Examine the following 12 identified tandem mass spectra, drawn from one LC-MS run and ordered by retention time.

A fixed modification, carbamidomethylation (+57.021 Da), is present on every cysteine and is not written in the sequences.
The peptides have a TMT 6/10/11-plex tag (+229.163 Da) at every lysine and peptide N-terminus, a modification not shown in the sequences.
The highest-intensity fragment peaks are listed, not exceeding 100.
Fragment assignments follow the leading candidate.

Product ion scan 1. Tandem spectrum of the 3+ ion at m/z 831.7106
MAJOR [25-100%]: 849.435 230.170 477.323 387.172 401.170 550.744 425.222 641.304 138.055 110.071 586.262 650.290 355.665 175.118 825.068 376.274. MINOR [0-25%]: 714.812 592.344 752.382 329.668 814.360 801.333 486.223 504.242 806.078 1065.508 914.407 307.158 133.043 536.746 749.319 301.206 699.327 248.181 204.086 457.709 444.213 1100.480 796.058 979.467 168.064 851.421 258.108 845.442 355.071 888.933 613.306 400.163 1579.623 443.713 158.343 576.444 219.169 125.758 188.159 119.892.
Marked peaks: 110.071 -> immonium H | 133.043 -> immonium C(cam) | 230.170 -> intact tag | 258.108 -> internal-QE | 376.274 -> y1 | 401.170 -> b5^2 | 425.222 -> y5^2 | 457.709 -> b6^2 | 477.323 -> y2 | 486.223 -> b7^2 | 504.242 -> b3 | 550.744 -> b8^2 | 586.262 -> b9^2 | 592.344 -> y3 | 613.306 -> a4 | 641.304 -> b4 | 650.290 -> b10^2 | 714.812 -> b11^2 | 749.319 -> b12-H2O^2 | 752.382 -> y4 | 801.333 -> b5 | 849.435 -> y5 | 914.407 -> b6 | 1065.508 -> y7 | 1100.480 -> b8
Suggested sequence: CGGHCIGEAQESEPCDTK
Confidence in the match: 99%

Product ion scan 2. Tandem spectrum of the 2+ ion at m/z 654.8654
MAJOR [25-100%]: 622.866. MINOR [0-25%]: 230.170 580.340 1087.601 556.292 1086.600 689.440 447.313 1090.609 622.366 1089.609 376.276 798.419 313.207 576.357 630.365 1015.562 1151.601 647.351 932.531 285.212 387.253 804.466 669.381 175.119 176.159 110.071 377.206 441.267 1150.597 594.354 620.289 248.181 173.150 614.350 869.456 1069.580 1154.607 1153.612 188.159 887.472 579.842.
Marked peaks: 230.170 -> intact tag | 376.276 -> y1 | 377.206 -> b1 | 441.267 -> b2-CH4SO | 447.313 -> y2 | 556.292 -> b3-CH4SO | 576.357 -> y3 | 620.289 -> b3 | 622.866 -> p-CH4SO^2 | 669.381 -> b4-CH4SO | 689.440 -> y4 | 798.419 -> b5-CH4SO | 804.466 -> y5 | 869.456 -> b6-CH4SO | 932.531 -> y6
Suggested sequence: M[+15.9949]QDLEAK
Confidence in the match: 90%

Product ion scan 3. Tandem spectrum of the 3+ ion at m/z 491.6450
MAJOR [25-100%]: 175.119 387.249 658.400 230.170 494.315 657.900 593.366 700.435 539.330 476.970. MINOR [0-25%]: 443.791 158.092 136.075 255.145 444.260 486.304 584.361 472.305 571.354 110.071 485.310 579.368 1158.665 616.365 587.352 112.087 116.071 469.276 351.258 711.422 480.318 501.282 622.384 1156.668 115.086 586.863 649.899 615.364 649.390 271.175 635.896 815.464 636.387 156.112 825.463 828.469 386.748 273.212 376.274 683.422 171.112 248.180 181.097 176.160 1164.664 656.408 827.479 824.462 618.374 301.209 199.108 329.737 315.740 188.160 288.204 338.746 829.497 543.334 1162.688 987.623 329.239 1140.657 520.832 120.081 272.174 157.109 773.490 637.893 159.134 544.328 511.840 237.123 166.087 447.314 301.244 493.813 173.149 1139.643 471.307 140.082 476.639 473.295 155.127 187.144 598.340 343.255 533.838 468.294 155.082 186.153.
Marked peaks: 112.087 -> immonium R-NH3 | 157.109 -> y1-H2O | 158.092 -> y1-NH3 | 171.112 -> internal-TP-CO | 175.119 -> y1 | 181.097 -> internal-TP-H2O | 199.108 -> internal-TP | 230.170 -> intact tag | 271.175 -> y2-NH3 | 273.212 -> a1 | 288.204 -> y2 | 301.209 -> b1 | 329.737 -> b2^2 | 387.249 -> b3^2 | 443.791 -> b4^2 | 468.294 -> y4-H2O | 469.276 -> y4-NH3 | 473.295 -> internal-KD | 485.310 -> b5-H2O^2 | 486.304 -> y4 | 494.315 -> b5^2 | 533.838 -> b6-H2O^2 | 584.361 -> b7-H2O^2 | 586.863 -> y8^2 | 587.352 -> y5 | 593.366 -> b7^2 | 700.435 -> y6 | 773.490 -> b3 | 815.464 -> y7 | 987.623 -> b5
Suggested sequence: AKDITPTLR
Confidence in the match: 99%

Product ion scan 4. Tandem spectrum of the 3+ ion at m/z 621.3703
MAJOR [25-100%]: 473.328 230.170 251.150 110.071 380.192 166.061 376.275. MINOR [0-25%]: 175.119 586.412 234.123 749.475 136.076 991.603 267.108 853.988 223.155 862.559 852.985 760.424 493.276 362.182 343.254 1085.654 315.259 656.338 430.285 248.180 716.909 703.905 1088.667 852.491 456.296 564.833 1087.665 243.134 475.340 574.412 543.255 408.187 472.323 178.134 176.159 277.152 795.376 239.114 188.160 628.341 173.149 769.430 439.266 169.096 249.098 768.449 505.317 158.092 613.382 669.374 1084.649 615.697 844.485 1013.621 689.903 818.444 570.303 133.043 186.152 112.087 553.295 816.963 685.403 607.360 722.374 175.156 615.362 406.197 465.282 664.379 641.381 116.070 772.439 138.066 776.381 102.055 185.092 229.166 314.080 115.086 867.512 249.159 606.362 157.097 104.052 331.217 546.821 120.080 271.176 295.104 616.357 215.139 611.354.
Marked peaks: 112.087 -> immonium R-NH3 | 136.076 -> immonium Y | 158.092 -> y1-NH3 | 175.119 -> y1 | 230.170 -> intact tag | 271.176 -> y2-NH3 | 315.259 -> a1 | 343.254 -> b1 | 430.285 -> b2 | 439.266 -> y4-NH3 | 456.296 -> y4 | 615.362 -> p-H2O^3 | 615.697 -> p-NH3^3 | 685.403 -> b5 | 703.905 -> b9^2 | 716.909 -> y11^2 | 760.424 -> y12^2 | 772.439 -> b6 | 844.485 -> b12^2
Suggested sequence: ISPTGSYNKPALR
Confidence in the match: 90%

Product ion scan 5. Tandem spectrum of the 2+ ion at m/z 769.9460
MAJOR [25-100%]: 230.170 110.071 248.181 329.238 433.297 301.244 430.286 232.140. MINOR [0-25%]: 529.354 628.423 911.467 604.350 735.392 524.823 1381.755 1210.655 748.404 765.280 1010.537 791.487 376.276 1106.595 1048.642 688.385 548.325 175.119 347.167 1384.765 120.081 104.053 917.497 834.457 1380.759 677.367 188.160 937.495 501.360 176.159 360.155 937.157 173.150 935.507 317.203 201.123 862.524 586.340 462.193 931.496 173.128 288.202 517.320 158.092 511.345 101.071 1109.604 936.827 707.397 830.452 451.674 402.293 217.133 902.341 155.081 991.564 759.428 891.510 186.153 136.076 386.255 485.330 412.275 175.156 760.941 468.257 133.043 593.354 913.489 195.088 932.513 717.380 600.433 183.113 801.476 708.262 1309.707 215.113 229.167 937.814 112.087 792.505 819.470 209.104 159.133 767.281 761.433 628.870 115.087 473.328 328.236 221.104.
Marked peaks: 136.076 -> immonium Y | 230.170 -> intact tag | 301.244 -> a1 | 329.238 -> b1 | 376.276 -> y1 | 402.293 -> a2 | 412.275 -> b2-H2O | 430.286 -> b2 | 433.297 -> y2 | 501.360 -> a3 | 511.345 -> b3-H2O | 529.354 -> b3 | 548.325 -> y3 | 628.423 -> b4 | 677.367 -> y4 | 748.404 -> y5 | 760.941 -> p-H2O^2 | 761.433 -> p-NH3^2 | 791.487 -> b5 | 862.524 -> b6 | 911.467 -> y6 | 991.564 -> b7 | 1010.537 -> y7 | 1106.595 -> b8 | 1109.604 -> y8 | 1210.655 -> y9
Suggested sequence: VTVVYAEDGK
Confidence in the match: 99%

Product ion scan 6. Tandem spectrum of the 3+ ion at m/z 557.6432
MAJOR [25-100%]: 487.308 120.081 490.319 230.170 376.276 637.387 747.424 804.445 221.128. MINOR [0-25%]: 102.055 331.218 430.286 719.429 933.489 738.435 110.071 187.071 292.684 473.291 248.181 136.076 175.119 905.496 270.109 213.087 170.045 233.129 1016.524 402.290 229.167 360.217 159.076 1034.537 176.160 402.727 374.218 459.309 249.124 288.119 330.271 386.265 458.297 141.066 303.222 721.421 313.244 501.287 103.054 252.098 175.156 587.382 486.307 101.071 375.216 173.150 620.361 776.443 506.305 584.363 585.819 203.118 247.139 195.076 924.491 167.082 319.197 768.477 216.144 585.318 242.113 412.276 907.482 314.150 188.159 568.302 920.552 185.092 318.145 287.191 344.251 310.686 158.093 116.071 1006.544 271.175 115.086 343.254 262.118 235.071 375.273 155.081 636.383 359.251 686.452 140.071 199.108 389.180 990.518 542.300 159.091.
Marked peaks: 102.055 -> immonium E | 120.081 -> immonium F | 136.076 -> immonium Y | 155.081 -> internal-GP | 159.076 -> internal-GE-CO | 187.071 -> internal-GE | 221.128 -> internal-TF-CO | 230.170 -> intact tag | 249.124 -> internal-TF | 262.118 -> internal-FN | 270.109 -> internal-GET-H2O | 288.119 -> internal-GET | 303.222 -> a1 | 310.686 -> y3-NH3^2 | 318.145 -> internal-GPY | 319.197 -> y3^2 | 331.218 -> b1 | 359.251 -> y1-NH3 | 376.276 -> y1 | 402.290 -> a2 | 412.276 -> b2-H2O | 430.286 -> b2 | 459.309 -> a3 | 473.291 -> y2-NH3 | 487.308 -> b3 | 490.319 -> y2 | 584.363 -> b4 | 620.361 -> y3-NH3 | 637.387 -> y3 | 719.429 -> a5 | 738.435 -> y4 | 747.424 -> b5 | 804.445 -> b6 | 905.496 -> a7 | 924.491 -> y6 | 933.489 -> b7 | 1006.544 -> a8 | 1016.524 -> b8-H2O | 1034.537 -> b8
Suggested sequence: TVGPYGETFNK
Confidence in the match: 99%

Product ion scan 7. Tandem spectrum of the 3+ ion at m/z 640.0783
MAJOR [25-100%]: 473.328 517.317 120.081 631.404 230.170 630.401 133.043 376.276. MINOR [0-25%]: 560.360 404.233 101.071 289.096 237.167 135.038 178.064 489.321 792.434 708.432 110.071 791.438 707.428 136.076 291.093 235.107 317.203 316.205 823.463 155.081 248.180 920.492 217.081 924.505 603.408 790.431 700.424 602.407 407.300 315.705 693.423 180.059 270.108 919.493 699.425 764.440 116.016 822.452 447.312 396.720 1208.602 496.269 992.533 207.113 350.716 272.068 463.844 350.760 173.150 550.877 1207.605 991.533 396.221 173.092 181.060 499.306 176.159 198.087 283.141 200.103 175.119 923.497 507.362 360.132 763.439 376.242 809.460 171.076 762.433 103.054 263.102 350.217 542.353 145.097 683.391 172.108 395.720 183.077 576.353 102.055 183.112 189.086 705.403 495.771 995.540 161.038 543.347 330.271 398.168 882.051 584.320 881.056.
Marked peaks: 102.055 -> immonium E | 230.170 -> intact tag | 350.760 -> b2^2 | 376.276 -> y1 | 407.300 -> b3^2 | 447.312 -> y2 | 463.844 -> b4^2 | 507.362 -> b5^2 | 542.353 -> b6-NH3^2 | 550.877 -> b6^2 | 576.353 -> y3 | 705.403 -> y4 | 992.533 -> y7
Suggested sequence: KLLLSSLEEAK
Confidence in the match: 90%

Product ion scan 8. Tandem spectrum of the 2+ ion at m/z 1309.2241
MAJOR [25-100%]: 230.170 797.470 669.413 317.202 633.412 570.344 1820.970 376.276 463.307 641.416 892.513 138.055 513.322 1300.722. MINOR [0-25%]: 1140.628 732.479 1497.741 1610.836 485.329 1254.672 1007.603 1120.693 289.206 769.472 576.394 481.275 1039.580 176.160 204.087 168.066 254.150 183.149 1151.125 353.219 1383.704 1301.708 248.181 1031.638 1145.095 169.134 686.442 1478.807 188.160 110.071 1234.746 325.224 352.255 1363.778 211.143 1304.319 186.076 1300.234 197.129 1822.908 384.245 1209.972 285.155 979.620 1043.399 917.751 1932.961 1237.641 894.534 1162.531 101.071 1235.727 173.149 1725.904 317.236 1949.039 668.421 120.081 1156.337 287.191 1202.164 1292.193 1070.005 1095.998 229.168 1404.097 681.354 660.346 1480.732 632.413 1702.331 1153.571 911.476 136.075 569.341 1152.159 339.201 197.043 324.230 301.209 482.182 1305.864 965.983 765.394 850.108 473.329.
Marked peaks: 101.071 -> immonium Q | 120.081 -> immonium F | 169.134 -> internal-PV-CO | 183.149 -> internal-PI-CO | 197.129 -> internal-PV | 211.143 -> internal-PI | 230.170 -> intact tag | 254.150 -> internal-PVG | 285.155 -> internal-GVQ | 289.206 -> a1 | 317.202 -> b1 | 324.230 -> internal-PIL | 339.201 -> internal-QPI | 353.219 -> internal-PVGV | 376.276 -> y1 | 463.307 -> y2 | 481.275 -> internal-PVGVQ | 485.329 -> a3 | 513.322 -> b3 | 570.344 -> b4 | 576.394 -> y3 | 633.412 -> y4 | 641.416 -> a5 | 669.413 -> b5 | 681.354 -> internal-PILNEN | 732.479 -> y5 | 769.472 -> a6 | 797.470 -> b6 | 892.513 -> y6 | 1007.603 -> b8 | 1039.580 -> y7 | 1120.693 -> b9 | 1140.628 -> y8 | 1151.125 -> y19^2 | 1234.746 -> b10 | 1237.641 -> y9-NH3 | 1254.672 -> y9 | 1300.722 -> p-NH3^2 | 1363.778 -> b11 | 1383.704 -> y10 | 1480.732 -> y11-NH3 | 1497.741 -> y11 | 1610.836 -> y12 | 1820.970 -> y14 | 1949.039 -> y15
Suggested sequence: SPVGVQPILNENTFCVGLSK
Confidence in the match: 99%

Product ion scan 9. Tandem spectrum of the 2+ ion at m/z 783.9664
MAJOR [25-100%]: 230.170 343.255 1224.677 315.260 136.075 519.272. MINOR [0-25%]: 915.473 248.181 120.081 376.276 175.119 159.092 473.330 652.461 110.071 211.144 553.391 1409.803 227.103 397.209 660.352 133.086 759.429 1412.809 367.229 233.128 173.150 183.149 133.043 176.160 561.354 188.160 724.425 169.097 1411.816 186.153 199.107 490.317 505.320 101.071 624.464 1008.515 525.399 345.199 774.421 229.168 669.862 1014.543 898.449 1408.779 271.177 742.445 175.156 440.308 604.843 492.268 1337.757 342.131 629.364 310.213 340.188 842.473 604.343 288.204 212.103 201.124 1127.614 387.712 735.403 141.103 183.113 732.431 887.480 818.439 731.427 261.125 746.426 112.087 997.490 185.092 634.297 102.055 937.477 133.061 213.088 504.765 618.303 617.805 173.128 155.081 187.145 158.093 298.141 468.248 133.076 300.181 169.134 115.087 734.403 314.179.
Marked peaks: 112.087 -> immonium R-NH3 | 133.043 -> immonium C(cam) | 158.093 -> y1-NH3 | 175.119 -> y1 | 230.170 -> intact tag | 271.177 -> y2-NH3 | 288.204 -> y2 | 310.213 -> internal-PLV | 315.260 -> a1 | 343.255 -> b1 | 397.209 -> internal-PALD | 440.308 -> b2 | 468.248 -> internal-PALDA | 519.272 -> y4 | 525.399 -> a3 | 553.391 -> b3 | 624.464 -> a4 | 634.297 -> y5 | 652.461 -> b4 | 898.449 -> y8-NH3 | 915.473 -> y8 | 1014.543 -> y9 | 1224.677 -> y11
Suggested sequence: LPLVPALDACLR
Confidence in the match: 99%

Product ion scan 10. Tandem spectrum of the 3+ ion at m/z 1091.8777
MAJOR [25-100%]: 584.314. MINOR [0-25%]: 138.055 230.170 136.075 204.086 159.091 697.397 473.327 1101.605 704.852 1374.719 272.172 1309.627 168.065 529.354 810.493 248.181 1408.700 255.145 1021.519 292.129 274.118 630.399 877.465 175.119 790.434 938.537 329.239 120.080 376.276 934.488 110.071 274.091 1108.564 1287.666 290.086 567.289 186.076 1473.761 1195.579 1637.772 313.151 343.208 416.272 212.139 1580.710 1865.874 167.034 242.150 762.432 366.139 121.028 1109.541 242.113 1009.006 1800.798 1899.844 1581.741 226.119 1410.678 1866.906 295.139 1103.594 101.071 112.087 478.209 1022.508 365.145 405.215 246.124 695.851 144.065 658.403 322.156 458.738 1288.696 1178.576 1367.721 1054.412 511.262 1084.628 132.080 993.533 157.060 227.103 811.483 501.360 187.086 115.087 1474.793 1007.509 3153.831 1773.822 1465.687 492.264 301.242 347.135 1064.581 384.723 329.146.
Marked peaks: 101.071 -> immonium Q | 112.087 -> immonium R-NH3 | 136.075 -> immonium Y | 159.091 -> immonium W | 175.119 -> y1 | 230.170 -> intact tag | 242.113 -> internal-PGS | 242.150 -> internal-QL | 246.124 -> internal-SW-CO | 255.145 -> y2-NH3 | 272.172 -> y2 | 274.118 -> internal-SW | 292.129 -> internal-YQ | 301.242 -> a1 | 313.151 -> internal-PGSA | 329.239 -> b1 | 343.208 -> y3 | 405.215 -> internal-YQL | 416.272 -> b2 | 478.209 -> internal-WYQ | 501.360 -> a3 | 529.354 -> b3 | 567.289 -> y6-NH3 | 584.314 -> y6 | 630.399 -> b4 | 697.397 -> y7 | 790.434 -> b5 | 810.493 -> y8 | 877.465 -> b6 | 934.488 -> b7 | 938.537 -> y9 | 1021.519 -> b8 | 1101.605 -> y10 | 1108.564 -> b9 | 1195.579 -> b10 | 1309.627 -> b11 | 1374.719 -> y12 | 1408.700 -> b12
Suggested sequence: VSITCSGSSSNVGNGYVSWYQLIPGSAPR via the M+1 peak
Confidence in the match: 90%

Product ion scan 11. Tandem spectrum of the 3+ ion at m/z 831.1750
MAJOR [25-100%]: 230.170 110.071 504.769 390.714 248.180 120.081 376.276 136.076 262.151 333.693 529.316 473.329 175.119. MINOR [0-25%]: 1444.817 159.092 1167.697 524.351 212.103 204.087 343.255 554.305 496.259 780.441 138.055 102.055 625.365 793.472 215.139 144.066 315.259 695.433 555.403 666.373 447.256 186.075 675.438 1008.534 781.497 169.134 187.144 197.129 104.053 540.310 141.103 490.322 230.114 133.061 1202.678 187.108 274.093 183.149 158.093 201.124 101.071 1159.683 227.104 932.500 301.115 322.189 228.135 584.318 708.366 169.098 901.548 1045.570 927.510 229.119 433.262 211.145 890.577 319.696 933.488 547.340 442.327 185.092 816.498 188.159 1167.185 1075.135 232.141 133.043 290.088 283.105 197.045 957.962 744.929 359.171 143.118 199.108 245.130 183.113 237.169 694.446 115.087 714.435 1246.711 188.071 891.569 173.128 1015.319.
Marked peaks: 120.081 -> immonium F | 158.093 -> y1-NH3 | 175.119 -> y1 | 230.170 -> intact tag | 232.141 -> y2 | 315.259 -> a1 | 343.255 -> b1 | 490.322 -> b2 | 524.351 -> b5^2 | 695.433 -> b9^2 | 901.548 -> y15^2 | 1075.135 -> y18^2 | 1159.683 -> y11 | 1246.711 -> y12 | 1444.817 -> y14
Suggested sequence: LFSLKPTSGPVLTVTLFGR
Confidence in the match: 99%

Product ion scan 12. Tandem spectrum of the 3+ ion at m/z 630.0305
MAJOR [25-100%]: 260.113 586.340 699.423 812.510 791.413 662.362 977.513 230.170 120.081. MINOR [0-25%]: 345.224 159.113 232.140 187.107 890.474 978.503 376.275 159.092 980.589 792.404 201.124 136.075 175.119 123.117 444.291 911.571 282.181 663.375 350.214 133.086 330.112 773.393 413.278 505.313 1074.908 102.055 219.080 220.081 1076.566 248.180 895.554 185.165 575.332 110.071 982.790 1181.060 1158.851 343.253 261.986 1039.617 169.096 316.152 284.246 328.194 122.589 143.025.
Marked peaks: 102.055 -> immonium E | 159.113 -> internal-VS-CO | 169.096 -> internal-VS-H2O | 175.119 -> y1 | 187.107 -> internal-VS | 219.080 -> internal-SM | 230.170 -> intact tag | 232.140 -> y2 | 316.152 -> internal-SVE | 328.194 -> y3-NH3 | 343.253 -> b1 | 345.224 -> y3 | 413.278 -> internal-ILVS | 444.291 -> y4 | 575.332 -> y5 | 586.340 -> b3 | 662.362 -> y6 | 699.423 -> b4 | 773.393 -> y7-H2O | 791.413 -> y7 | 812.510 -> b5 | 890.474 -> y8 | 911.571 -> b6 | 977.513 -> y9 | 980.589 -> b7-H2O | 1076.566 -> y10
Suggested sequence: LQDILVSVESMVIGR
Confidence in the match: 99%

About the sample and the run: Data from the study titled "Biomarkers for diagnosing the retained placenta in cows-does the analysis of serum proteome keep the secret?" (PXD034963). Sample origin: Bos taurus. The study asked whether the serum proteome of dairy cows reveals biomarkers of retained placenta. Serum collected 12-24 h after calving from 9 cows with retained placenta and 6 with physiologic puerperium was compared by TMT-labelled LC-MS/MS, with each run holding five samples plus a pooled internal standard. Recorded for this sample: material: serum; time: 12-24 h after calving; mixed groups: retained placenta and physiologic puerperium samples plus pooled internal standard. Proteins were proteolysed with trypsin. What were the spectra measured on? Q Exactive.